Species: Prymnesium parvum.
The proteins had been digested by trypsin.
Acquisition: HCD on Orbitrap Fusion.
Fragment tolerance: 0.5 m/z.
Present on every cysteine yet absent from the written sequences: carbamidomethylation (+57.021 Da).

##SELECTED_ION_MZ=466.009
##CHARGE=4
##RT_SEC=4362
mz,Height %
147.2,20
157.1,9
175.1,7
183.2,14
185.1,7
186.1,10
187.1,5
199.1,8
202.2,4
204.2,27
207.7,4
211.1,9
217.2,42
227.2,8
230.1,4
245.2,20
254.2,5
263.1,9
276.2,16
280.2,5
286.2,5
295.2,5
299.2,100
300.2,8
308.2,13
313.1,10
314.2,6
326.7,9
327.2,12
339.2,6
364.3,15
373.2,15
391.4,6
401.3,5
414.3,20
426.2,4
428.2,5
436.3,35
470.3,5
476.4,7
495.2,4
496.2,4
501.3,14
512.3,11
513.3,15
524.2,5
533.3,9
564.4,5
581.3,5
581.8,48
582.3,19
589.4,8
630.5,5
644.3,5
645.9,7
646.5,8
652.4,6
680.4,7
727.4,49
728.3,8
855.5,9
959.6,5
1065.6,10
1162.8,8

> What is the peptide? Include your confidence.
YYPFKPPIKPESPLGK (confidence 0.99)

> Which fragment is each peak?
147.2 (y1), 204.2 (y2), 414.3 (y4), 207.7 (y4++), 501.3 (y5), 727.4 (y7), 364.3 (y7++), 855.5 (y8), 428.2 (y8++), 1065.6 (y10), 533.3 (y10++), 1162.8 (y11), 581.8 (y11++), 645.9 (y12++), 512.3 (y14+++), 327.2 (b2), 186.1 (y2-H2O), 299.2 (a2 or y3-H2O), 728.3 (y7 M+1)

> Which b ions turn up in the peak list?
b2.

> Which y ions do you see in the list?
y1, y2, y4, y5, y7, y8, y10, y11, y12 and y14.

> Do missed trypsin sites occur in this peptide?
The peptide contains none.